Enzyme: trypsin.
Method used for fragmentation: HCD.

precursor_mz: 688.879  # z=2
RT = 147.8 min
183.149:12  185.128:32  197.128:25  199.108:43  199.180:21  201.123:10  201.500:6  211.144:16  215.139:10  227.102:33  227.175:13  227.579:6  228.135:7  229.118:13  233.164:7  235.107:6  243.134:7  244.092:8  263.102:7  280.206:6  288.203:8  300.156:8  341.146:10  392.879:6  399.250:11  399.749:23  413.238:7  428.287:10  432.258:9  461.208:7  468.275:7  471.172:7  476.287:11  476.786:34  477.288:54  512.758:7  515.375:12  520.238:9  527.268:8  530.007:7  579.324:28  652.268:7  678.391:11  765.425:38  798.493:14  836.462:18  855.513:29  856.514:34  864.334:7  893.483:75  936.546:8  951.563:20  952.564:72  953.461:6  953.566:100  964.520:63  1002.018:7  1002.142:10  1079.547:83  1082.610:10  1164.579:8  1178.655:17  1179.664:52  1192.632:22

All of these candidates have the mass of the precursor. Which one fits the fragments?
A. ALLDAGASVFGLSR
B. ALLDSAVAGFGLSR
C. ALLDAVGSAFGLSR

ALLDAGASVFGLSR (A).

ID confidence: 99%
Peak identities:
y11: 1079.547
y9: 893.483
y10: 964.520
y7: 765.425
b2: 185.128
y5: 579.324
y12: 1192.632
y8: 836.462
y6: 678.391
y4: 432.258
internal-LDA: 300.156
internal-DAG: 244.092
b4: 413.238